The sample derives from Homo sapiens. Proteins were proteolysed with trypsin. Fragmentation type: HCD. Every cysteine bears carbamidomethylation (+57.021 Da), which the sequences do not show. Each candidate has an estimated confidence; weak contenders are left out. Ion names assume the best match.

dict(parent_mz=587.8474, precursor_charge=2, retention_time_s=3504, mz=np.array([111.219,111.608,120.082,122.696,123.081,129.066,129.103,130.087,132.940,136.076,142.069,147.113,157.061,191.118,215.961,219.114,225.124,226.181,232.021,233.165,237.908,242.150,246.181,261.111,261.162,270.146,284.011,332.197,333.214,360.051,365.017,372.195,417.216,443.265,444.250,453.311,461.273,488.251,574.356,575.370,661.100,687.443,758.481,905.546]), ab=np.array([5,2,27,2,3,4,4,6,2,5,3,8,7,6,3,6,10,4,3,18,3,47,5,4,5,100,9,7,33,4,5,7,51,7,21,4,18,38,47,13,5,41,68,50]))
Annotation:
| m/z | ion |
|---|---|
| 147.113 | y1 |
| 246.181 | y2 |
| 333.214 | y3 |
| 461.273 | y4 |
| 574.356 | y5 |
| 687.443 | y6 |
| 758.481 | y7 |
| 905.546 | y8 |
| 157.061 | b1 |
| 270.146 | b2 |
| 417.216 | b3 |
| 488.251 | b4 |
| 129.103 | y1-H2O |
| 130.087 | y1-NH3 |
| 443.265 | y4-H2O |
| 444.250 | y4-NH3 |
| 129.066 | a1 |
| 242.150 | a2 |
| 191.118 | int. FA-CO |
| 219.114 | int. FA |
| 233.165 | int. IF-CO |
| 261.162 | int. IF |
| 332.197 | int. IFA |
| 120.082 | immonium F |
Sequence: (+42.01)-NIFAILQSVK - near certain
Molecular formula: C55H91N13O15 | Theoretical neutral mass: 1173.6758 Da | Precursor mass error: +3.8 ppm | Explained intensity: 87% | Species: Homo sapiens | Precursor neutral mass: 1173.680 Da